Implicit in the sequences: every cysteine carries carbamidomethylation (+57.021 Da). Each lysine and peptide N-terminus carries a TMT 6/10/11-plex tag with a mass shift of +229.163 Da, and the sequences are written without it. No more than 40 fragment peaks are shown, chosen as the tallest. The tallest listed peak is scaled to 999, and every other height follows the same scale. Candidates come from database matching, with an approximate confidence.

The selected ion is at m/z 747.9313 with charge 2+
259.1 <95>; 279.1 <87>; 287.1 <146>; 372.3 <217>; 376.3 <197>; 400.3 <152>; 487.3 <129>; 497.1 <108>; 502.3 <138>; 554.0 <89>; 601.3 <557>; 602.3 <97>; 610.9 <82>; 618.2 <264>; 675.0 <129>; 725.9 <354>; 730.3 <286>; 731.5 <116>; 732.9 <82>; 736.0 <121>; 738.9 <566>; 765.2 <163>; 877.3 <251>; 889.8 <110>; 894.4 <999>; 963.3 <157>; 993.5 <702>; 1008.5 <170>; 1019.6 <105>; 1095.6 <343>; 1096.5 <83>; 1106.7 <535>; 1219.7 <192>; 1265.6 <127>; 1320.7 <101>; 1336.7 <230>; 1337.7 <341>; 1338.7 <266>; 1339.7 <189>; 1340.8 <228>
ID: GLSMFEVILTR (prob. 0.99)
Molecular formula: C65[13C]4H116N15[15N]O18S | Mass error: +0.1 ppm | Cleavages seen: 10 of 10 | Precursor neutral mass: 1493.848 Da | Residues whose order the peaks leave open: none
Explained peaks:
ion	m/z
a1 or y2-NH3	259.1
b1	287.1
a2	372.3
b2	400.3
b3	487.3
y4	502.3
y5	601.3
y5 M+1	602.3
b4	618.2
y6	730.3
y6 M+1	731.5
parent-H2O^2+	738.9
b5	765.2
y7	877.3
b6	894.4
b7	993.5
y8	1008.5
y9	1095.6
y9 M+1	1096.5
b8	1106.7
b9	1219.7
b10	1320.7

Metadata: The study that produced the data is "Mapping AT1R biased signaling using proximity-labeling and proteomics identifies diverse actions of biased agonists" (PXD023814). This one is from Homo sapiens. Conditions of this sample: material: cells (streptavidin-enriched proximity-labeled proteins); genotype: doxycycline-inducible AT1R-APEX overexpression; extract: biotin-streptavidin enrichment; method: TMT multiplexed labeling, Orbitrap. Proteolysis was carried out with trypsin. Tandem mass spectra were obtained by CID. Fragment masses are of low resolution, good to about 0.5 m/z.